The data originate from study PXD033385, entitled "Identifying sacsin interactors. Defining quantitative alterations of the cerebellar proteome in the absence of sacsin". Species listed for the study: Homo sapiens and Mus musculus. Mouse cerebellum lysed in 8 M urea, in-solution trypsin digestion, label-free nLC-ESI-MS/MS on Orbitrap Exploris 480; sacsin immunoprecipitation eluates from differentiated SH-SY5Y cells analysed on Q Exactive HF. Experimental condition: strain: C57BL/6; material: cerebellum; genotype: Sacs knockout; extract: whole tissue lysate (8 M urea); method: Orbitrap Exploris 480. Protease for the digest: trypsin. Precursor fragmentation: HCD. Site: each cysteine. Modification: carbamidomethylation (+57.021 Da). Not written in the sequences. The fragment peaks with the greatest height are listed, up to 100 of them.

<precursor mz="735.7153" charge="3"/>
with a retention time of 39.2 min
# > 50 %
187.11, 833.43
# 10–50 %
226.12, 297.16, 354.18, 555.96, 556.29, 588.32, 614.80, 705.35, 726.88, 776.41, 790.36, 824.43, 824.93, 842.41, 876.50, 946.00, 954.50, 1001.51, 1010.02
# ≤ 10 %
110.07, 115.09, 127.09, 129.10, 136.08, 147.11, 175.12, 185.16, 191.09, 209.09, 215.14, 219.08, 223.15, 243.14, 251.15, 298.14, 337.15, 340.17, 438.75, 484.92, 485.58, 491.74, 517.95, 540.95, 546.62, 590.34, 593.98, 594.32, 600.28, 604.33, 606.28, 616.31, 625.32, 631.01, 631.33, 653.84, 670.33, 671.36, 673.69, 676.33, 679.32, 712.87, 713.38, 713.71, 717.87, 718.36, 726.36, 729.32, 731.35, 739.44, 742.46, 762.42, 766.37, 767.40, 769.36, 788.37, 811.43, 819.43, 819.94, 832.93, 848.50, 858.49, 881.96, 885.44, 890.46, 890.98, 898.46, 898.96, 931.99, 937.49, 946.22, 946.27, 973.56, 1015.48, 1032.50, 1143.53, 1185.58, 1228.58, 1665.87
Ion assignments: y2+ = 187.11 | b7+ = 739.44 | b8+ = 876.50 | b8++ = 438.75 | b9+ = 973.56 | b11++ = 604.33 | b13++ = 726.88 | b14++ = 776.41 | b15+ = 1665.87 | b15++ = 833.43 | b16++ = 881.96 | b17++ = 946.00 | b18++ = 1010.02 | y3-H2O+ = 297.16 | y3-NH3+ = 298.14 | b8-H2O+ = 858.49 | b13-H2O++ = 717.87 | b13-NH3++ = 718.36 | b14-H2O++ = 767.40 | b15-H2O++ = 824.43 | b15-NH3++ = 824.93 | b18-NH3++ = 1001.51 | a8+ = 848.50 | int PQ = 226.12 | int PQQ = 354.18 | Imm-H = 110.07
Peptide: Q[Deamidated]RIGLLGHPPHMNVNPQQPA
Chance of being right: 75%
Runners-up: none of these (25%)
Precursor neutral mass: 2204.124 Da